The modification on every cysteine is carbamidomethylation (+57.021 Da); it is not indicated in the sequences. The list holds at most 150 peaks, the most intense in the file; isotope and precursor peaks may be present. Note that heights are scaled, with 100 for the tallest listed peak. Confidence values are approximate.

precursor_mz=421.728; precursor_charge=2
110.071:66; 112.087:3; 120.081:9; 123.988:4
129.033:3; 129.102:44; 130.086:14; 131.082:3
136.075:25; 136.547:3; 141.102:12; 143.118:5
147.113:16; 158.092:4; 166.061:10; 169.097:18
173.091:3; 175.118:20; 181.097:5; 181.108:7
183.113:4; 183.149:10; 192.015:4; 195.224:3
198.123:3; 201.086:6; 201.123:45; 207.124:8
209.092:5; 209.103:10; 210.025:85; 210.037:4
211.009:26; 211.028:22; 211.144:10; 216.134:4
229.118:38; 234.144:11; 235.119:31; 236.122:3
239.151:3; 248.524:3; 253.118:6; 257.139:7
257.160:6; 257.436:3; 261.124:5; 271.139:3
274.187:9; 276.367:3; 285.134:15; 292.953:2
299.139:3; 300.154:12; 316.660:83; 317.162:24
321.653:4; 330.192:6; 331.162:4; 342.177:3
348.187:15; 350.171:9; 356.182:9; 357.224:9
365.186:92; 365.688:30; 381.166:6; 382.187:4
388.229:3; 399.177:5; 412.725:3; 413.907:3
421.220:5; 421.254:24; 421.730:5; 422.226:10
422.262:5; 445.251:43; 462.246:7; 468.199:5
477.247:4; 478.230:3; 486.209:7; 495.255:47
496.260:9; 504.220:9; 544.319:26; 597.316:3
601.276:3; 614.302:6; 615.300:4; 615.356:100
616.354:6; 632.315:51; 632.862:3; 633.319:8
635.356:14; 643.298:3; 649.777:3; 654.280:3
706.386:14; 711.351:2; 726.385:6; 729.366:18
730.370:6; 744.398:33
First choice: LPHFNSK
Estimated confidence: 0.99
PTMs: none
Elemental formula: C39H59N11O10
Intensity explained: 42%
Explained peaks:
| m/z | ion |
|---|---|
| 110.071 | imm. H |
| 120.081 | imm. F |
| 129.102 | y1-H2O |
| 130.086 | y1-NH3 |
| 147.113 | y1 |
| 183.149 | a2 |
| 211.144 | b2 |
| 216.134 | y2-H2O |
| 234.144 | y2 |
| 316.660 | y5^2+ |
| 317.162 | y5^2+ isotope |
| 330.192 | b3-H2O |
| 331.162 | y3-NH3 |
| 348.187 | y3 |
| 356.182 | y6-H2O^2+ |
| 365.186 | y6^2+ |
| 365.688 | y6^2+ isotope |
| 382.187 | internal PHF |
| 399.177 | internal HFN |
| 412.725 | p-H2O^2+ |
| 421.730 | p^2+ |
| 477.247 | y4-H2O |
| 478.230 | y4-NH3 |
| 486.209 | internal HFNS |
| 495.255 | y4 |
| 496.260 | y4 isotope |
| 614.302 | y5-H2O |
| 615.300 | y5-H2O isotope |
| 632.315 | y5 |
| 633.319 | y5 isotope |
| 711.351 | y6-H2O |
| 729.366 | y6 |
| 730.370 | y6 isotope |

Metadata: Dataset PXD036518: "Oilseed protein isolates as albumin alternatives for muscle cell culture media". Enzyme: trypsin. Fragmentation: HCD; instrument: Orbitrap Exploris 480.